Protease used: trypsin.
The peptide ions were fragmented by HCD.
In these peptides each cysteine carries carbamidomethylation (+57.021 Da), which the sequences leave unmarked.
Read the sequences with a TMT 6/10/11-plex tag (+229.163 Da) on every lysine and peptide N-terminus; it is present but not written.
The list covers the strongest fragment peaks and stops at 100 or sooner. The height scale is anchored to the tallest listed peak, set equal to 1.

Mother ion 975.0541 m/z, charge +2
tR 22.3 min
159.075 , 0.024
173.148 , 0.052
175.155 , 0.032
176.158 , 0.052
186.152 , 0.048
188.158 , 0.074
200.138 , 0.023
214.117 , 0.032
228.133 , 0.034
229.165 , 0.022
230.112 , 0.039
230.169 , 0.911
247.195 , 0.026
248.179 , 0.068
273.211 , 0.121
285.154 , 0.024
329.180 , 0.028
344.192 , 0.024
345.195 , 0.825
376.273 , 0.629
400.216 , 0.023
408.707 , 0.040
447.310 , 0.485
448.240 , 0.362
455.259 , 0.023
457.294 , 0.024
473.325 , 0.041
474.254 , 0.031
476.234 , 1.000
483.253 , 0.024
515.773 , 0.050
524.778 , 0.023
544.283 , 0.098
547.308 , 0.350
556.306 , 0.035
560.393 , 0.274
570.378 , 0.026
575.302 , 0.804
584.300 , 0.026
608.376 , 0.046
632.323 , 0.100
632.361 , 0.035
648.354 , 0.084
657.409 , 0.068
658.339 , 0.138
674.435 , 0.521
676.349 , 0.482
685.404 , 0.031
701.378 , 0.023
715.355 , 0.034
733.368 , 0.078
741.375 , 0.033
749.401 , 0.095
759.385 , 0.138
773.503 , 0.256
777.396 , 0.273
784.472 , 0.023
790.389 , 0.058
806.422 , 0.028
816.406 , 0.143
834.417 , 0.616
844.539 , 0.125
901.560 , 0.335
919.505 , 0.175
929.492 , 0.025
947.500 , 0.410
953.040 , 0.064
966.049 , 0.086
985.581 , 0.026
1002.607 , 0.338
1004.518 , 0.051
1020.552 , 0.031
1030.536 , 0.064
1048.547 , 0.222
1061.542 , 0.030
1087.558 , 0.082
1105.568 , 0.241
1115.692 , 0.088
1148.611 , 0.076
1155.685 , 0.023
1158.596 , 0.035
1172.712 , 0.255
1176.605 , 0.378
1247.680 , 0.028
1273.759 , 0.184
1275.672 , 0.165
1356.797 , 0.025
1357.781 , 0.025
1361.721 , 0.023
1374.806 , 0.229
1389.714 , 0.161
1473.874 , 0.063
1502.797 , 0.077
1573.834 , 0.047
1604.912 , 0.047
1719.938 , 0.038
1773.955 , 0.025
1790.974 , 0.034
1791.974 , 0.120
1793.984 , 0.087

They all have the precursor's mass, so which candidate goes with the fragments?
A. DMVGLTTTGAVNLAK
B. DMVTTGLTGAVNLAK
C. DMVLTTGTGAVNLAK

Candidate B, DMVTTGLTGAVNLAK.

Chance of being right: 99%
Fragment matches: 159.075 int(TG), 200.138 int(NL-CO), 214.117 int(VN), 228.133 int(NL), 230.112 int(TGA), 230.169 intact tag, 285.154 int(AVN), 329.180 int(GLTG), 345.195 b1, 376.273 y1, 447.310 y2, 448.240 a2, 476.234 b2, 547.308 a3, 560.393 y3, 575.302 b3, 648.354 a4, 657.409 y4-NH3, 658.339 b4-H2O, 674.435 y4, 676.349 b4, 749.401 a5, 759.385 b5-H2O, 773.503 y5, 777.396 b5, 806.422 a6, 816.406 b6-H2O, 834.417 b6, 844.539 y6, 901.560 y7, 919.505 a7, 929.492 b7-H2O, 947.500 b7, 966.049 parent-H2O^2, 985.581 y8-NH3, 1002.607 y8, 1020.552 a8, 1030.536 b8-H2O, 1048.547 b8, 1087.558 b9-H2O, 1105.568 b9, 1115.692 y9, 1148.611 a10, 1155.685 y10-NH3, 1158.596 b10-H2O, 1172.712 y10, 1176.605 b10, 1247.680 a11, 1273.759 y11, 1275.672 b11, 1356.797 y12-H2O, 1357.781 y12-NH3, 1361.721 a12, 1374.806 y12, 1389.714 b12, 1473.874 y13, 1502.797 b13, 1573.834 b14, 1604.912 y14